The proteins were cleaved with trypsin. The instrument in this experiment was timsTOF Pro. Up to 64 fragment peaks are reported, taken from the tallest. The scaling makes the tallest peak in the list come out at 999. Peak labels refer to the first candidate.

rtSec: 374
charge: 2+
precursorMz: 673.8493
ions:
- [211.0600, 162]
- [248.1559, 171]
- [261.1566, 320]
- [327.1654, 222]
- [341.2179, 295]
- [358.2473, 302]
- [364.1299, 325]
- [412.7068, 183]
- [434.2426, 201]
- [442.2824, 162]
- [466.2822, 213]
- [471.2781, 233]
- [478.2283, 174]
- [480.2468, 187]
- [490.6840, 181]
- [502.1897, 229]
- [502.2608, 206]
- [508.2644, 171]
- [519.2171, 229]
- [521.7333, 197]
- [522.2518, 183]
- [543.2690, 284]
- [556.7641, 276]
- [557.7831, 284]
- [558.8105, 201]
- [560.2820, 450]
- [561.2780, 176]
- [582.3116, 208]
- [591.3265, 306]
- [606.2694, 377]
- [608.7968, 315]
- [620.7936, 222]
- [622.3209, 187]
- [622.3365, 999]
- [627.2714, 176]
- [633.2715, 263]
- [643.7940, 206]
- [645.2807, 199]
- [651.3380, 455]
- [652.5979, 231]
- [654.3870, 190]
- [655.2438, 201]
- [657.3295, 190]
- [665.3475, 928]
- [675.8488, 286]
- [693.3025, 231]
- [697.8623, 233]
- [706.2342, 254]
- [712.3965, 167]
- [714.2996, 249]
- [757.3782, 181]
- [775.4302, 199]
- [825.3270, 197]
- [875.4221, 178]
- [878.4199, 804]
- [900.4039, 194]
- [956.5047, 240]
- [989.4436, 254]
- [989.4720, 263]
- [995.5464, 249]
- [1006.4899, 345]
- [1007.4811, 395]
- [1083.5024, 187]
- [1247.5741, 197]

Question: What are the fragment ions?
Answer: {"y5": 606.2694, "y6 +S": 693.3025, "y7 +K[Carbamidomethyl]": 878.4199, "y8 +Q": 1006.4899, "y9^2+ +L": 560.2820, "b3 +LNL": 341.2179, "b5 +QK[Carbamidomethyl]": 654.3870, "y8-NH3": 989.4436, "y10-NH3^2+": 608.7968}

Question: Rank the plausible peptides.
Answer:
1. LNLQK[Carbamidomethyl]SENESK (probable, 90%)

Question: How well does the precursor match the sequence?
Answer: Calculation gives m/z 673.8492, hence an error of +0.2 ppm.